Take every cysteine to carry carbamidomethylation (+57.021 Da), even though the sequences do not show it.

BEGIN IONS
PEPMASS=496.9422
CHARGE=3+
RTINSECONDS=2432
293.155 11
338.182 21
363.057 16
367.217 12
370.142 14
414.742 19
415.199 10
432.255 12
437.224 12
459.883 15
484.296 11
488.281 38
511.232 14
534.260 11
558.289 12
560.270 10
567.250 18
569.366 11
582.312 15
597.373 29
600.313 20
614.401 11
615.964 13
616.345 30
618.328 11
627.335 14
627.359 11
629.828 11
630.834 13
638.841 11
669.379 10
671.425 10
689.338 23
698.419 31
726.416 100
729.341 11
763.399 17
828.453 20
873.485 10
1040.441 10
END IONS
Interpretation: VIRDLEFQQVNK
Assignment confidence: confident
PTMs: none
Chemical formula: C66H109N19O20
Calculated monoisotopic mass: 1487.8096 Da
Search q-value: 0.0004
Protein match: TonB-dependent transporter Oar-like beta-barrel domain-containing protein (Fjoh_3920, A5FCY5)
Location: 747-758
Organism: Flavobacterium johnsoniae
Measured neutral mass: 1487.805 Da
Interpreted peaks:
484.296  b(4)
488.281  y(4)
597.373  b(5)
616.345  y(5)
629.828  y(10)-H2O++
638.841  y(10)++
698.419  a(6)
726.416  b(6)
763.399  y(6)
873.485  b(7)

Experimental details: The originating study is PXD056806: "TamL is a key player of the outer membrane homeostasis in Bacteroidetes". The sample was prepared from Flavobacterium johnsoniae. Conditions of this sample: medium: CYE medium. The sample was digested using trypsin. Data acquired on timsTOF Pro.